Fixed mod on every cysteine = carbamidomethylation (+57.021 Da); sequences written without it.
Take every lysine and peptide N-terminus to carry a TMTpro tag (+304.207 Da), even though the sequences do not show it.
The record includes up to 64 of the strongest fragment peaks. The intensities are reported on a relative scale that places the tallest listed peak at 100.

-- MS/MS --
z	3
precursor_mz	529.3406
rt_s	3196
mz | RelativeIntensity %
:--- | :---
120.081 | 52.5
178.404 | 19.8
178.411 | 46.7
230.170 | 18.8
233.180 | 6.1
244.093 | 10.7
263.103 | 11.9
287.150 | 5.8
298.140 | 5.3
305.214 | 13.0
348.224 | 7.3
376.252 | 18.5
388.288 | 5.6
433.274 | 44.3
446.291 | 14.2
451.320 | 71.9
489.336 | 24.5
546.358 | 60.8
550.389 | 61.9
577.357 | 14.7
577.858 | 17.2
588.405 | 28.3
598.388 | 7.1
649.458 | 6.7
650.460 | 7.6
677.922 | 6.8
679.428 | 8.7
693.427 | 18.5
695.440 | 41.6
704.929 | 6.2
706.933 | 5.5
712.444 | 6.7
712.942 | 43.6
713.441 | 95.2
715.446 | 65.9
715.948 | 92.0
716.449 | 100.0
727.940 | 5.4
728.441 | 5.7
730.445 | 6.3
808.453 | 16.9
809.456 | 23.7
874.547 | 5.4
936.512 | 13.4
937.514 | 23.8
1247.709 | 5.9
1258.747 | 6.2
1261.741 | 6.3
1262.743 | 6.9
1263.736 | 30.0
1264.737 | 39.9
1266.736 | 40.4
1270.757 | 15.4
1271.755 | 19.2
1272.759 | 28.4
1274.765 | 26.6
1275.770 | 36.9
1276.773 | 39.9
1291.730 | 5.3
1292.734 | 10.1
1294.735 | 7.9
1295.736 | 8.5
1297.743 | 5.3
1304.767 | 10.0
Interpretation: AIVFRPFK - 0.99
Elemental formula: C65[13C]14H126N14[15N]4O15
Precursor mass error: -0.1 ppm
Share of listed intensity explained: 19%
Bond coverage: 6 of 7
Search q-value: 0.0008
Taxon: Homo sapiens
Precursor neutral mass: 1585.000 Da
Order taken from the database: F4-R5
Assignments: y1+ (451.32), imm. F (120.08), y3+ (695.44), b3+ (588.41), b2+ (489.34), b1+ (376.25), b5++ (446.29), tag ion (305.21), y3++ (348.22), y2+ (598.39), b5-NH3+ (874.55)

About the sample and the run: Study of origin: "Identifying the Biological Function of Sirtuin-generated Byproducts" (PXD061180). The biological source of the sample is Homo sapiens. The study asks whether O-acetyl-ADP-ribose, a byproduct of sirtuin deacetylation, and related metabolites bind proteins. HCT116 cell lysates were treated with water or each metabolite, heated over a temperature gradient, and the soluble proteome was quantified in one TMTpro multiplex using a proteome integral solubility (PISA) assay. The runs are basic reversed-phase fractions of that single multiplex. Enzymatic digestion was performed using trypsin. Note that the data were acquired on Orbitrap Fusion Lumos with HCD fragmentation.